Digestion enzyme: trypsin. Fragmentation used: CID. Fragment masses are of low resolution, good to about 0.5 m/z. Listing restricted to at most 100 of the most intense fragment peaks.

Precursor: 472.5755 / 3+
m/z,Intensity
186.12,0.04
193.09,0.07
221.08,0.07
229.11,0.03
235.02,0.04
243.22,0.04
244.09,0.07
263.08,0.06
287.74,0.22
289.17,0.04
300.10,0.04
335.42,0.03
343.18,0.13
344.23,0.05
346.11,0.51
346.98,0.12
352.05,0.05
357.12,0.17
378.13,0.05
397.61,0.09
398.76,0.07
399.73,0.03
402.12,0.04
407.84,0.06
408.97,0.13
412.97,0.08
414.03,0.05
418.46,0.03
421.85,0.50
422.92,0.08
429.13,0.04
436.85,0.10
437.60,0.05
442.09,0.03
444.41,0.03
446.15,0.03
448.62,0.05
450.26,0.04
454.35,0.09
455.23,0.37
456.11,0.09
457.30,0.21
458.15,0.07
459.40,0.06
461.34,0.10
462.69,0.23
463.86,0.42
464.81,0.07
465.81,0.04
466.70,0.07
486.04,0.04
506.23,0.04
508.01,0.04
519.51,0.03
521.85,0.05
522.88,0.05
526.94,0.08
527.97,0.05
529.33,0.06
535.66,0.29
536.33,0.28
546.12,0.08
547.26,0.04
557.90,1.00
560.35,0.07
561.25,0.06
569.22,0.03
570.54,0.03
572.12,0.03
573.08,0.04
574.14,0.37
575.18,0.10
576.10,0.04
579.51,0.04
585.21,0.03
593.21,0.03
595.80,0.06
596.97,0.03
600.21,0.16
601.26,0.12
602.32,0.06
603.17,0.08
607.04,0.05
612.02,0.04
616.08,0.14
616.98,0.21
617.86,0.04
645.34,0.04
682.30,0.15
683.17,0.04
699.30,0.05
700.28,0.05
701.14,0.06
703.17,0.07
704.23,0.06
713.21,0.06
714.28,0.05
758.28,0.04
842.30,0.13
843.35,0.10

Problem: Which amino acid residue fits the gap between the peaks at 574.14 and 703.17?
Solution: The difference is 129.03, which corresponds to glutamate (E), residue mass 129.04.

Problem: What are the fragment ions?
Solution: y2 = 289.17 | y3 = 346.11 | y5 = 574.14 | y5++ = 287.74 | y6 = 703.17 | y7++ = 408.97 | b5 = 600.21 | b6 = 713.21 | b6++ = 357.12 | b7 = 842.30 | b7++ = 421.85 | b9++ = 535.66 | y5 13C = 575.18

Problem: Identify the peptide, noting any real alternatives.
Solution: KEDINIEVEGNR, 0.98

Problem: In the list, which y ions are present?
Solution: y2, y3, y5, y6 and y7.

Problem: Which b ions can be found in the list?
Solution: b5, b6, b7 and b9.

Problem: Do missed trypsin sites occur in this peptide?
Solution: The peptide has 1, after K1.